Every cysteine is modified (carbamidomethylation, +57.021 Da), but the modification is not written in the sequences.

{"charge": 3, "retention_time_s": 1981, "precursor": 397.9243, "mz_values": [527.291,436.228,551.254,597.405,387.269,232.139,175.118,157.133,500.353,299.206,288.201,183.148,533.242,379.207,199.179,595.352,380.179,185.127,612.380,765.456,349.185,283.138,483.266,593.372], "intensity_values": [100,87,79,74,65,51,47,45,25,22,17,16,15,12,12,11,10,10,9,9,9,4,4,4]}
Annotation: a2 (157.133), y1 (175.118), b2 (185.127), int(PGQ) (283.138), y2 (288.201), y5(2+) (299.206), y3 (387.269), y4 (500.353), b6 (595.352), y5 (597.405), y7-NH3 (765.456)
ID: ALKPGQPLVIR
Confidence: 99%
Matched intensity: 45%
Bonds covered: 6 of 10
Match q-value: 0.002
Measured neutral mass: 1190.751 Da
Order taken from the database: A1-L2, K3-Q6

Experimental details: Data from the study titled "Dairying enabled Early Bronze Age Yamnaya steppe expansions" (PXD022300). Recorded for this sample: organism: Homo sapiens; material: dental calculus (ancient). The digestion used trypsin. The mass spectrometer was Q Exactive HF.